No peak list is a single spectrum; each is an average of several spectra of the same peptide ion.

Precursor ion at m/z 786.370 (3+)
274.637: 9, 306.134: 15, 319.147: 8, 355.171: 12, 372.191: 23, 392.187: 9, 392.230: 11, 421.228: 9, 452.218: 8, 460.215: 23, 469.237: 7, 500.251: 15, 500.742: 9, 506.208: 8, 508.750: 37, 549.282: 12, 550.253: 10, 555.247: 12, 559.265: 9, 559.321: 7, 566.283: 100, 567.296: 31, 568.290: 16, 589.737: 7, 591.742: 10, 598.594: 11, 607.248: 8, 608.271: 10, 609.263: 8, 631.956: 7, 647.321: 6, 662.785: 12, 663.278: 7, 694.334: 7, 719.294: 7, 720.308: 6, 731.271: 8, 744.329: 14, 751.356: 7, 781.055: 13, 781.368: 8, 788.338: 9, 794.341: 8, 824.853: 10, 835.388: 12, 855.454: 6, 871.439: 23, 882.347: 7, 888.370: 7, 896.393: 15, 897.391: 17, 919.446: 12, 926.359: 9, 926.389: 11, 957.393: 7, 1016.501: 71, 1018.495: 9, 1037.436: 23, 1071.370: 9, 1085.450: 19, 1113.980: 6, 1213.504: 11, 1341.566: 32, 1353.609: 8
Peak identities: 469.237: y4; 566.283: y5; 694.334: y6; 919.446: y8; 1016.501: y9; 306.134: b3; 460.215: b5; 794.341: b8; 957.393: b9; 1085.450: b10; 1213.504: b11; 1341.566: b12; 567.296: y5 13C; 568.290: y5 13C2
Ranked matches:
* AAYPGYGNYQQQPPQQPPPQQ, 99%
Modifications: none | Elemental formula: C106H149N29O33 | Intensity explained: 40% | Bonds covered: 11 of 20 | Order not shown by the fragments: A1-Y3, P4-G5, Y6-N8, P14-Q15, P18-Q21

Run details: Sample origin: Zea mays. Acquired with CID fragmentation.